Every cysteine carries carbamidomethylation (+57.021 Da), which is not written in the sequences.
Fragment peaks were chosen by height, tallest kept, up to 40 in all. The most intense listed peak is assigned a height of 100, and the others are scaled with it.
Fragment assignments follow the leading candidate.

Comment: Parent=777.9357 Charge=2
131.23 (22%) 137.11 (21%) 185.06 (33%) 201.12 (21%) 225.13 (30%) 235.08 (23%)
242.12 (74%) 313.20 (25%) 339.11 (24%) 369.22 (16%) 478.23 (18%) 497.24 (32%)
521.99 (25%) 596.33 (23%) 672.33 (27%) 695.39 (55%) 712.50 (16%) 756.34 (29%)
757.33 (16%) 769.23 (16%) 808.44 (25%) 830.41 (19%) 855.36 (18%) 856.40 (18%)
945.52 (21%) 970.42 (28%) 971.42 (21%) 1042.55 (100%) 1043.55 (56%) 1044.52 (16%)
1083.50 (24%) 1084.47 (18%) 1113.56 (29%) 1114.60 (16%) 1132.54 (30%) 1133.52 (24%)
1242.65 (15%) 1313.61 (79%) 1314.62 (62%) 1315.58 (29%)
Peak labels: 185.06 y1 +R[+10.0083], 339.11 y3 +PG, 497.24 y5 +GT, 596.33 y6 +V, 695.39 y7 +V, 808.44 y8 +I, 945.52 y9 +H, 1042.55 y10 +P, 521.99 y10(2+), 1113.56 y11 +A, 1242.65 y12 +E, 1313.61 y13 +A, 313.20 b3 +LQA, 712.50 y14-H2O(2+), 225.13 b2-NH3 or y2-NH3, 242.12 y2 or b2, 1043.55 y10 13C, 1114.60 y11 13C, 1314.62 y13 13C
Possible peptides:
  LQAEAPHIVVGTPGR[+10.0083]	0.99
Modifications: a heavy SILAC label on R15; Formula: C62[13C]6H113N17[15N]4O20; Monoisotopic mass: 1553.8553 Da; Backbone bonds with an ion: 11 of 14; Measured neutral mass: 1553.857 Da; Order taken from the database: L1-Q2, G11-T12, P13-G14

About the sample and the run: The sample originates from Homo sapiens. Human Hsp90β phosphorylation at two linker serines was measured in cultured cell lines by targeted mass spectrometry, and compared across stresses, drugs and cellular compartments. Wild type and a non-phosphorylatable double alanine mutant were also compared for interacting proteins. Note that the instrument was Orbitrap Fusion. MS2 resolution: low (0.5 m/z tolerance).